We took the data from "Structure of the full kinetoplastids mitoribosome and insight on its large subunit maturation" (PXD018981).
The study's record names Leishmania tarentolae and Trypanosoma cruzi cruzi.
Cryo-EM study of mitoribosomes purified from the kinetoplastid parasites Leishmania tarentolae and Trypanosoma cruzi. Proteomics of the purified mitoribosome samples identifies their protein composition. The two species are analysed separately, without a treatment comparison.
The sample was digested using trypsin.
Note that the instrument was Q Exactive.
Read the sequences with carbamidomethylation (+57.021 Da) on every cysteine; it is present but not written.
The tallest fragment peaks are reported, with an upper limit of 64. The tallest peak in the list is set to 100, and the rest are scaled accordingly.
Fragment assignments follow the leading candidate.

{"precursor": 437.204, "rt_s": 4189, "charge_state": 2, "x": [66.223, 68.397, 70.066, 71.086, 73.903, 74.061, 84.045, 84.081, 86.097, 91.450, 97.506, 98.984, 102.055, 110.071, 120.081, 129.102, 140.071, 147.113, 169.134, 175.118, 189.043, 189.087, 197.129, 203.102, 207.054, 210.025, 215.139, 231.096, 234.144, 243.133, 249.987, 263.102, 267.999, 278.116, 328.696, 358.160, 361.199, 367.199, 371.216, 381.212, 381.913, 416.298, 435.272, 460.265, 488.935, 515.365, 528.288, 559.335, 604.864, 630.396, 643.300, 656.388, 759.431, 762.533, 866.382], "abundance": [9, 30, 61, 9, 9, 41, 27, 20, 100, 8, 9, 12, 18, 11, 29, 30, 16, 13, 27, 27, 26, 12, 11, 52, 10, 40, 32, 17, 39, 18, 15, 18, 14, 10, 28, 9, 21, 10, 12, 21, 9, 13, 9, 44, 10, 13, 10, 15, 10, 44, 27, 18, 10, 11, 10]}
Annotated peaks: y1+ +K = 147.113; y2+ +S = 234.144; y3+ +F = 381.212; y4+ +F = 528.288; y5+ +D = 643.300; b2+ +TE = 231.096; y1-H2O+ = 129.102; a1+ = 74.061; a2+ = 203.102; Imm-E-H2O = 84.045; Imm-K-NH3 = 84.081; Imm-E = 102.055; Imm-F = 120.081
Call: TEDFFSK
Probability correct: 0.98
Alternatives: none in contention
Formula: C40H56N8O14 | Calculated monoisotopic mass: 872.3916 Da | Cleavages seen: 5 of 6 | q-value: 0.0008 | Order taken from the database: T1-E2